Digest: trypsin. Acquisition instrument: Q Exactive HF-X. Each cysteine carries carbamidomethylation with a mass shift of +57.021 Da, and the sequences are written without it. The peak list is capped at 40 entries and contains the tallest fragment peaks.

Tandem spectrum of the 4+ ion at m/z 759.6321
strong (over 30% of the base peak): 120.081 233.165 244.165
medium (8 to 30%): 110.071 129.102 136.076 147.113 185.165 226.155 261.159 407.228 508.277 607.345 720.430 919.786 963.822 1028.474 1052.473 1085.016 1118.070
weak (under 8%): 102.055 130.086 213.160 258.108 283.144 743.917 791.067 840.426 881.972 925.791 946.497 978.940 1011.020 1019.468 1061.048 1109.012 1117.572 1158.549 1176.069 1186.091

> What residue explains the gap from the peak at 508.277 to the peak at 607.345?
The gap comes to 99.068. The residue that fits is valine (V), residue mass 99.068.

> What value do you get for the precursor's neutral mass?
From (m/z − 1.00728) × 4 we get 3034.499 Da.

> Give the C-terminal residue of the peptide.
Residue: lysine (K).

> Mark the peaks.
102.055 imm. E; 110.071 imm. H; 120.081 imm. F; 129.102 y1-H2O; 130.086 y1-NH3; 136.076 imm. Y; 147.113 y1; 185.165 int. LV-CO; 213.160 int. LV; 226.155 y2-H2O; 233.165 a2; 244.165 y2; 258.108 int. EQ; 261.159 b2; 407.228 y3; 508.277 y4; 607.345 y5; 720.430 y6; 743.917 y13²⁺; 791.067 y20³⁺; 881.972 y15²⁺; 925.791 y23³⁺; 946.497 y16²⁺; 1011.020 y17²⁺; 1052.473 b17²⁺; 1109.012 b18²⁺; 1117.572 y19²⁺; 1118.070 y19²⁺ 13C; 1158.549 b19²⁺; 1186.091 y20²⁺

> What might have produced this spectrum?
FIEQFHNVEEFEARPDDLVIVTYPK [99%]

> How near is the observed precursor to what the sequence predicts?
Expected m/z 759.6342; deviation -2.7 ppm.

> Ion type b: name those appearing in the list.
b2, b17, b18 and b19.